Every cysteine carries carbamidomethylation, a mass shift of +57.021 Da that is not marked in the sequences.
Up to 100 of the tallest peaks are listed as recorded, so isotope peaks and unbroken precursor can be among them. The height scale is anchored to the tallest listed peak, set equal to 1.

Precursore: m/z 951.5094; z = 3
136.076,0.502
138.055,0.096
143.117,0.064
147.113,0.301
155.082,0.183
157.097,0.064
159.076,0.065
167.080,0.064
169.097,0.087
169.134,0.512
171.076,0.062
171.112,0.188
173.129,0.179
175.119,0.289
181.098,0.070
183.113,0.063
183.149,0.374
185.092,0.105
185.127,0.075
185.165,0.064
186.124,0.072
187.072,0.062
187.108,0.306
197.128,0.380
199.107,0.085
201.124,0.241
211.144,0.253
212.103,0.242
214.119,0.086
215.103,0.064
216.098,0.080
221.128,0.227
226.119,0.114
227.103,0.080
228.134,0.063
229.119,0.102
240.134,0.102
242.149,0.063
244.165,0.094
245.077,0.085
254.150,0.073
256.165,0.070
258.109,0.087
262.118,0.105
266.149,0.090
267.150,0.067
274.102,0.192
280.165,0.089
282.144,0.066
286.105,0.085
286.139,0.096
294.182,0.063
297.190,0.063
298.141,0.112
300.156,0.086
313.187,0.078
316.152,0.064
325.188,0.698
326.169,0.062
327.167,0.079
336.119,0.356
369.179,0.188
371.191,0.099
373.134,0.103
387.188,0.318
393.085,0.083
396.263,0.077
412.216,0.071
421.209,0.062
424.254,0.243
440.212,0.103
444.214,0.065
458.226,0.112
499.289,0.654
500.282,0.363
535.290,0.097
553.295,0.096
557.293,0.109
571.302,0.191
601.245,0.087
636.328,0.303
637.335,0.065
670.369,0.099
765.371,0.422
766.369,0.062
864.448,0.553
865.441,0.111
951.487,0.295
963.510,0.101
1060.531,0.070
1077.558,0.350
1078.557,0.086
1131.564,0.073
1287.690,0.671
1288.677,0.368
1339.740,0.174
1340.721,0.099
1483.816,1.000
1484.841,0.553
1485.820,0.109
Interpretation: LSDALAVEDEQVVPVPLNVVETSSSVR
Est. probability: 98%
Chemical formula: C123H206N32O45
Monoisotopic mass: 2851.4815 Da
Precursor mass error: +8.7 ppm
Matched intensity: 41%
Bond coverage: 14 of 26
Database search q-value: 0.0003
Observed mass: 2851.506 Da
Order not shown by the fragments: L1-S2, L5-A6, E8-V13, P14-V15, P16-L17, S23-V26
Fragment assignments: 1483.816 -> y14, 325.188 -> int. PLN, 1287.690 -> y12, 864.448 -> y8, 765.371 -> y7, 1077.558 -> y10, 387.188 -> b4, 636.328 -> y6, 175.119 -> y1, 424.254 -> int. QVVP, 201.124 -> b2, 274.102 -> int. SDA, 571.302 -> b6, 369.179 -> b4-H2O, 173.129 -> a2, 298.141 -> b3-H2O, 373.134 -> int. DEQ, 963.510 -> y9, 371.191 -> int. DALA, 670.369 -> b7, 535.290 -> y5, 553.295 -> b6-H2O, 300.156 -> int. DAL, 1078.557 -> y10 isotope, 313.187 -> int. NVV, 1060.531 -> y10-NH3, 256.165 -> int. ALA, 637.335 -> y6 isotope, 316.152 -> b3, 294.182 -> int. PVP, 183.113 -> b2-H2O, 766.369 -> y7 isotope

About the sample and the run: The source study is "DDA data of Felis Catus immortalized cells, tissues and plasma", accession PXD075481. The sample material stems from Felis catus. Tissue homogenized in 8 M urea, reduced (TCEP), alkylated (iodoacetamide), trypsin digested, C18 cleaned; nanoLC DDA on Q Exactive HF, mostly 4 h gradients, three replicate runs per tissue. Recorded for this sample: material: brain tissue; health: healthy. Peptides were generated by digestion with trypsin. Fragmentation: HCD; instrument: Q Exactive HF.